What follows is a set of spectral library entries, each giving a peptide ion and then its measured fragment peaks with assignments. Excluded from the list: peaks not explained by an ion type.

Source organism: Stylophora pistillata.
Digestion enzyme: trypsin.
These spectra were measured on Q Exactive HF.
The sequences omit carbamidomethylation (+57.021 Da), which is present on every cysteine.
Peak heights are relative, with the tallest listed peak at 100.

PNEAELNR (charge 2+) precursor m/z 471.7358
175.119 / 26 y1
184.108 / 11 a2
212.103 / 48 b2
272.135 / 9 y2-NH3
289.162 / 35 y2
341.146 / 18 b3
402.246 / 71 y3
412.183 / 8 b4
463.223 / 12 p-NH3^2
513.280 / 7 y4-H2O
531.289 / 100 y4
Reliability: 99%

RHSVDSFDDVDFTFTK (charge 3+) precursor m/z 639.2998
120.081 / 100 immonium F
129.102 / 18 y1-H2O
147.112 / 10 y1
187.107 / 11 int. SV
207.112 / 9 int. SF-CO
215.102 / 6 int. VD
235.107 / 7 int. SF
248.160 / 17 y2
249.123 / 7 int. FT
263.102 / 6 int. FD
294.166 / 14 b2
298.150 / 17 b5^2
332.661 / 20 b6-H2O^2
341.666 / 18 b6^2
346.138 / 9 int. DFT-H2O
364.148 / 7 int. DFT
381.198 / 11 b3
395.228 / 19 y3
472.714 / 19 b8^2
480.266 / 18 b4
496.276 / 14 y4
530.228 / 31 b9^2
595.294 / 34 b5
643.343 / 25 y5
664.314 / 25 b6-H2O
682.325 / 40 b6
758.370 / 54 y6
801.398 / 8 a7
829.392 / 13 b7
857.438 / 17 y7
944.422 / 13 b8
972.463 / 20 y8
1059.444 / 32 b9
1087.490 / 32 y9
Reliability: 99%